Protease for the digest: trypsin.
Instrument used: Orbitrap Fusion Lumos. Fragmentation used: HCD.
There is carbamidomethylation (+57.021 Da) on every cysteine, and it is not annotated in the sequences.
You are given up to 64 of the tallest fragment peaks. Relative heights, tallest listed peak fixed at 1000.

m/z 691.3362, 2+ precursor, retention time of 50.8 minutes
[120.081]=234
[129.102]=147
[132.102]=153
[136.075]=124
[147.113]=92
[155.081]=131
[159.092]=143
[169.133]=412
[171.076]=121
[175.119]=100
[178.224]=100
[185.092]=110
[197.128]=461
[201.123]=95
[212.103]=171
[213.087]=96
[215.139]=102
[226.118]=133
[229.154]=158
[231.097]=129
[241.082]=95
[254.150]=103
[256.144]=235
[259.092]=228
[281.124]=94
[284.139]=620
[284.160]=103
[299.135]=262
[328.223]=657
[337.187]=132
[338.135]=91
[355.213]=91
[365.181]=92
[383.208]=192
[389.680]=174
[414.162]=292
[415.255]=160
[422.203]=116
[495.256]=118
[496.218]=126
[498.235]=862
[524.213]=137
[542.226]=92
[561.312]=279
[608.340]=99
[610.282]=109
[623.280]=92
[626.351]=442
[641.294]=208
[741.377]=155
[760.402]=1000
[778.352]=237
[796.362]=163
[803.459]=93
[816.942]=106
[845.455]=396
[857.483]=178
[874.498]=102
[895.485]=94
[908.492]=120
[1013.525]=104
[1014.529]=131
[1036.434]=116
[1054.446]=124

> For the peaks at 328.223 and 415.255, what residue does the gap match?
Observed difference: 87.032. Matching residue: serine (S). Residue mass: 87.032.

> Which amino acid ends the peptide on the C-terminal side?
L/I, leucine or isoleucine.

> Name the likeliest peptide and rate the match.
EEPWVDPNSPVL 99%

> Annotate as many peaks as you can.
132.102: y1 | 159.092: immonium W | 231.097: a2 | 241.082: b2-H2O | 259.092: b2 | 281.124: int. PNS-H2O | 284.160: int. SPV | 299.135: int. PNS | 328.223: y3 | 338.135: b3-H2O | 383.208: int. PWV | 414.162: int. DPNS | 415.255: y4 | 495.256: int. PNSPV | 498.235: int. PWVD | 524.213: b4-H2O | 542.226: b4 | 608.340: y6-H2O | 623.280: b5-H2O | 626.351: y6 | 641.294: b5 | 741.377: y7 | 1036.434: b9-H2O | 1054.446: b9

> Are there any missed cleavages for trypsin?
Missed sites: 0.

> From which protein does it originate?
Aldo-keto reductase family 1 member C1 (AKR1C1, Q04828), residues 224 to 235 (not unique: other genes encoding it, 1).

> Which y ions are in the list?
y1, y3, y4, y6 and y7.

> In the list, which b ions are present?
b2, b4, b5 and b9.